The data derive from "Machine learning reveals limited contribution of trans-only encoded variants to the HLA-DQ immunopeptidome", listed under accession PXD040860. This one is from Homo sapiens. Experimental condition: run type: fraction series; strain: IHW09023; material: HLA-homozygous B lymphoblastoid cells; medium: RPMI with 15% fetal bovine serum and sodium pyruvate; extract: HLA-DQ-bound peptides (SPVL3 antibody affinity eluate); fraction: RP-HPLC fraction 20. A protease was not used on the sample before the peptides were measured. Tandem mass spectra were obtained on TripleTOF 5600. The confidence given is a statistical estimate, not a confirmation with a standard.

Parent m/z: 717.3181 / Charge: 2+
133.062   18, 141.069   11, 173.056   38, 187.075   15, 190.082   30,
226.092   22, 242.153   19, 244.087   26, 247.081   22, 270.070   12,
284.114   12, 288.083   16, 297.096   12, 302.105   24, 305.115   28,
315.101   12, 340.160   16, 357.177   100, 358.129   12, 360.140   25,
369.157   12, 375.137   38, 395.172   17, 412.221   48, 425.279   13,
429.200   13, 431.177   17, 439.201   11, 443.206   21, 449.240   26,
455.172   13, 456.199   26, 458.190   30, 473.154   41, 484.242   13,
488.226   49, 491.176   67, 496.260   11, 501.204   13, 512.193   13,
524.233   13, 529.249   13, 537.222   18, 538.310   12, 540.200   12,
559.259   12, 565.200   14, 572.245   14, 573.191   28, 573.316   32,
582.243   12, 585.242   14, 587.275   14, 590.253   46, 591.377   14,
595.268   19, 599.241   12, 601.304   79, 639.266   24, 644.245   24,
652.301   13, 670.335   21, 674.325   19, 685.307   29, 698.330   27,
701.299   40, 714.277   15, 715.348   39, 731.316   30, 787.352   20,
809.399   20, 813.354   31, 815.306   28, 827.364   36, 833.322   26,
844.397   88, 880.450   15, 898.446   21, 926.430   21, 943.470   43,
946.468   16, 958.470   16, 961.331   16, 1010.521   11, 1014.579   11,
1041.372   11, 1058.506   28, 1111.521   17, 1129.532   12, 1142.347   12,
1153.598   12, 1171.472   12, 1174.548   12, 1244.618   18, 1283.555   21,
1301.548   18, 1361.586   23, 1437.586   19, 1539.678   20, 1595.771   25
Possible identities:
  LQDMINEVDADGN 99%
Mods: none
Chemical formula: C57H92N16O25S
Theoretical neutral mass: 1432.6140 Da
Mass error: +5.3 ppm
Cleavages seen: 11 of 12
Protein: Calmodulin-1 (CALM1, P0DP23)
Location: 49-61
Observed mass: 1432.622 Da
Order not fixed by the main ion series: L1-Q2
Peaks accounted for: [(133.062, "y1"), (173.056, "y2-NH3"), (190.082, "y2"), (242.153, "b2"), (288.083, "y3-NH3"), (305.115, "y3"), (340.160, "b3-NH3"), (357.177, "b3"), (358.129, "y4-H2O"), (375.137, "int QDM"), (458.190, "int NEVD"), (473.154, "y5-H2O"), (488.226, "b4"), (491.176, "y5"), (572.245, "y6-H2O"), (573.316, "a5"), (590.253, "y6"), (601.304, "b5"), (698.330, "b6-NH3"), (715.348, "b6"), (815.306, "y8-H2O"), (827.364, "b7-NH3"), (833.322, "y8"), (844.397, "b7"), (926.430, "b8-NH3"), (943.470, "b8"), (1058.506, "b9"), (1111.521, "b10-H2O"), (1129.532, "b10"), (1283.555, "b12-H2O"), (1301.548, "b12")]